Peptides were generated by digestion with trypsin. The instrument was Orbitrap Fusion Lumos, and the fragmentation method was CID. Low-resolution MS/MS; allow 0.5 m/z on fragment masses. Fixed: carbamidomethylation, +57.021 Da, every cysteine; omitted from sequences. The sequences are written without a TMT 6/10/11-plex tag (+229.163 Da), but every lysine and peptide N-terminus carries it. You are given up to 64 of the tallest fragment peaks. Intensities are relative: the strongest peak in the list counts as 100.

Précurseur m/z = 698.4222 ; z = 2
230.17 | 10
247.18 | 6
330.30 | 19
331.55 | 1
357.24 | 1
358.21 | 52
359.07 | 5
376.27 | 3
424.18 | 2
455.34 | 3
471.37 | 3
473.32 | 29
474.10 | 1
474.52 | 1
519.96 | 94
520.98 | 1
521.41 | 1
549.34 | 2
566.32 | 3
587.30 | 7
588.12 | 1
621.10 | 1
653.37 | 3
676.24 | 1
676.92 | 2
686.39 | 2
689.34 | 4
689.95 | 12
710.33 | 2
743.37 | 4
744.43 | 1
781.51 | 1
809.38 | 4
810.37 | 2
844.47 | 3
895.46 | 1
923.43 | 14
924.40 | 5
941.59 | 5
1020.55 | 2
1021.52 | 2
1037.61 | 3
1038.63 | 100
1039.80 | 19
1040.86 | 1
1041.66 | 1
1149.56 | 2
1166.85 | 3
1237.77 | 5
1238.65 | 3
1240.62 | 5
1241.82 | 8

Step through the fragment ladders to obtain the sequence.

Neutral mass 1394.830 Da (precursor m/z 698.4222, 2+).

Here is the y series, read from the C-terminus and starting from water plus a proton (19.018):
y1 376.27: +357.25 = K(+229.16)
y2 473.32: +97.05 = P
y3 587.30: +113.98 = N
y? 743.37: +156.07 = a gap, perhaps R, or G + V
y? 844.47: +101.10 = T
y? 941.59: +97.12 = P
y? 1038.63: +97.04 = P
Difference between MH+ and the last y ion: 357.21 = Q with the terminal +229.16

b series, reading in from the N-terminus, initial value a proton (1.007):
b1 358.21: +357.20 = Q with the terminal +229.16
b? 653.37: +295.16 = a gap that this step does not resolve
b? 809.38: +156.01 = a gap, perhaps R, or G + V
b? 923.43: +114.05 = N
Gap between the last b ion and the whole peptide (MH+, less water): 454.40 = a gap, perhaps K(+229.16) + P

Putting the steps together: QPPT[156.01]NPK. This is not a full sequence.

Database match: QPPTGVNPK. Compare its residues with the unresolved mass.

GV weighs 156.090, for the gap of 156.01.
Total: 1394.829 Da calculated, 1394.830 Da from the precursor.

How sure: secure
Matched peaks:
  330.30 a(1)+
  358.21 b(1)+
  359.07 b(1)+ isotope
  376.27 y(1)+
  471.37 y(7)++
  473.32 y(2)+
  519.96 y(8)++
  587.30 y(3)+
  588.12 y(3)+ isotope
  653.37 b(4)+
  689.34 precursor-H2O++
  743.37 y(5)+
  744.43 y(5)+ isotope
  809.38 b(6)+
  810.37 b(6)+ isotope
  844.47 y(6)+
  923.43 b(7)+
  924.40 b(7)+ isotope
  941.59 y(7)+
  1038.63 y(8)+
  1039.80 y(8)+ isotope